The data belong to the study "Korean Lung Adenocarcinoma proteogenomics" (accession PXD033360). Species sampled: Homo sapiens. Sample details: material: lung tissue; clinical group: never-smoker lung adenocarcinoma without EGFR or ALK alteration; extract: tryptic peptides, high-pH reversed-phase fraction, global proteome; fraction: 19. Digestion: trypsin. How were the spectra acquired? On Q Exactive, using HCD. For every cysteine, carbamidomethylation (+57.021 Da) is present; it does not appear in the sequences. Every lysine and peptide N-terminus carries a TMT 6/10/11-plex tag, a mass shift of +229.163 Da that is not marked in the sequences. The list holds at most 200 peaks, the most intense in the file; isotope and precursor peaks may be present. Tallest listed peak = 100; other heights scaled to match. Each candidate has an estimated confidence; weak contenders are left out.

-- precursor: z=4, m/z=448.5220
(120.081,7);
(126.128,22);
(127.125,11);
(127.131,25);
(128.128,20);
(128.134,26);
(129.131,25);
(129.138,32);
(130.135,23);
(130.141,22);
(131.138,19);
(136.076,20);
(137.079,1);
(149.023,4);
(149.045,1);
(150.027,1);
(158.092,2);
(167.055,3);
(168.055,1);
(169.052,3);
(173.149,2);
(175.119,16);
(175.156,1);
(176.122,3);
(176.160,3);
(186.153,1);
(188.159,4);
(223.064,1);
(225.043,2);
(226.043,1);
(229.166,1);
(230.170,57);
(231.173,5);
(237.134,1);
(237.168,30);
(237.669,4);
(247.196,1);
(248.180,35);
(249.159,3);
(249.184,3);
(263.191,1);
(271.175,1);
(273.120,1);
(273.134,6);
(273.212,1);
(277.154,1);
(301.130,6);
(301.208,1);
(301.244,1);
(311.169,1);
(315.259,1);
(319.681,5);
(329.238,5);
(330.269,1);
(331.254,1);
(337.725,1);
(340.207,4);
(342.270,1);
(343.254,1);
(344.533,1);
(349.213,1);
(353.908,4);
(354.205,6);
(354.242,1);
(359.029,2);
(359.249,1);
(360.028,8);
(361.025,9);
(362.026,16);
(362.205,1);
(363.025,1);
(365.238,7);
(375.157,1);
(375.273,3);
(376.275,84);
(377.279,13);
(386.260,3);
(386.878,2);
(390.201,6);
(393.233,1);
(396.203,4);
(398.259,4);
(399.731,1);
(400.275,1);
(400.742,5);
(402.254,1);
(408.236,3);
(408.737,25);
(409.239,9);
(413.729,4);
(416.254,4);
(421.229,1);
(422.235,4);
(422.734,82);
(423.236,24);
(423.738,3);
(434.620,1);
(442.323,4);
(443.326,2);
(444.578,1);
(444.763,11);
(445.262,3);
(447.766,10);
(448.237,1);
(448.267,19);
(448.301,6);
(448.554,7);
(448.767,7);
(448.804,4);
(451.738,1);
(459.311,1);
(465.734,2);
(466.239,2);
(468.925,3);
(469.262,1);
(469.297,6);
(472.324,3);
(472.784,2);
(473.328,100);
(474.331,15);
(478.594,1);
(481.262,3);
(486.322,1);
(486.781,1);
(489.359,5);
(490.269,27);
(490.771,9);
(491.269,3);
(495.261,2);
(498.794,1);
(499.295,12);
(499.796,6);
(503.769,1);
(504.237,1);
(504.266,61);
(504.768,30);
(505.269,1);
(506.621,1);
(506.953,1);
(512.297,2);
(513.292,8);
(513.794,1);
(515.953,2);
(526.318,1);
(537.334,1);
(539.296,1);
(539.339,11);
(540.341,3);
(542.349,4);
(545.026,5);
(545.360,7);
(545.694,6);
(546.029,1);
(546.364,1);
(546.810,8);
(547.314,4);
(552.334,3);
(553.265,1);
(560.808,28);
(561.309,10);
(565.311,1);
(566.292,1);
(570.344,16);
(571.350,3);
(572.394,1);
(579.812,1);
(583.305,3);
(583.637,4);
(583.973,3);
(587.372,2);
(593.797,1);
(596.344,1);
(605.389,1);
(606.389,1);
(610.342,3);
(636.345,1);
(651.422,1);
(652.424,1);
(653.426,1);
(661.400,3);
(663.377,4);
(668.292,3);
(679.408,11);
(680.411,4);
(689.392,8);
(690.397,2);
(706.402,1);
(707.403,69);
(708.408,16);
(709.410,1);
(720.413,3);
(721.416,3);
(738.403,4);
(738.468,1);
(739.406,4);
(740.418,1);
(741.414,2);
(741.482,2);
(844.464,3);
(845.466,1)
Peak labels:
ion	m/z
y1	376.275
y2	473.328
y2 2+	237.168
y3	572.394
b2	398.259
b3	469.297
b4	570.344
b5	707.403
b5 2+	354.205
b6	844.464
b6 2+	422.734
b7 2+	504.266
b8 2+	560.808
b9 2+	610.342
y1-NH3	359.249
b4-H2O	552.334
b5-H2O	689.392
b6-H2O 2+	413.729
b7-H2O 2+	495.261
a4	542.349
a5	679.408
YL-CO internal	249.159
HY-CO internal	273.134
YL internal	277.154
HY internal	301.130
imm. Y	136.076
cleaved tag	230.170
reporter	126.128
reporter	127.125
reporter	127.131
reporter	128.128
reporter	128.134
reporter	129.131
reporter	129.138
reporter	130.135
reporter	130.141
reporter	131.138
imm. Y iso1	137.079
cleaved tag iso1	231.173
y2 2+ iso1	237.669
y1 iso1	377.279
b6 2+ iso1	423.236
b6 2+ iso2	423.738
y2 iso1	474.331
b7 2+ iso1	504.768
b7 2+ iso2	505.269
b8 2+ iso1	561.309
b4 iso1	571.350
a5 iso1	680.411
b5-H2O iso1	690.397
b5 iso1	708.408
b5 iso2	709.410
b6 iso1	845.466
Top candidate: PAATHHYLVVPK
Confidence: 0.99
Runners-up: nothing close
Molecular formula: C79[13C]8H137N19[15N]2O19 | Precursor error: -1.1 ppm | Backbone bonds with an ion: 10 of 11 | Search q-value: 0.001 | Organism: Homo sapiens | Observed mass: 1790.059 Da | Order taken from the database: P1-A2